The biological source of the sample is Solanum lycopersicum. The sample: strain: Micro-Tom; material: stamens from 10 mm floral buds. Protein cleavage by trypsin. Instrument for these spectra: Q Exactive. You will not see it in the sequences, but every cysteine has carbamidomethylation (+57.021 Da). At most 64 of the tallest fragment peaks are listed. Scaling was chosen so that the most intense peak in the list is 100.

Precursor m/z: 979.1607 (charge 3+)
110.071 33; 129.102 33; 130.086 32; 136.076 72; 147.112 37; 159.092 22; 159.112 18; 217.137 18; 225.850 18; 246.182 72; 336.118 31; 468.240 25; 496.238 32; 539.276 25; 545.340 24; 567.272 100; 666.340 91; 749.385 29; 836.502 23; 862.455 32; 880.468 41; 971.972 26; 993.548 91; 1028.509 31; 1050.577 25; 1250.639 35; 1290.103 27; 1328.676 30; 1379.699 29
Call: MLNHAVTLIGYDVEENNGEKYWIVK, probability 0.99
Calculated mass: 2934.4586 Da; Bond coverage: 13 of 24; Source protein: Cysteine protease (LOC101257785, A0A3Q7HEI9); Residues: 277-301; Protein's organism: Solanum lycopersicum; Precursor neutral mass: 2934.460 Da; Cleavage: one end was not made by the enzyme
Fragment annotation: 567.272 is b5 | 666.340 is b6 | 993.548 is b9 | 136.076 is imm(Y) | 246.182 is y2 | 880.468 is b8 | 147.112 is y1 | 1250.639 is y10 | 110.071 is imm(H) | 129.102 is y1-H2O | 130.086 is y1-NH3 | 496.238 is b4 | 862.455 is b8-H2O | 1028.509 is y17²⁺ | 336.118 is GYD internal | 1328.676 is b12 | 1379.699 is y11 | 749.385 is b7-H2O | 971.972 is y16²⁺ | 539.276 is a5 | 1050.577 is b10 | 468.240 is a4 | 545.340 is y4 | 836.502 is y6 | 159.092 is imm(W) | 217.137 is a2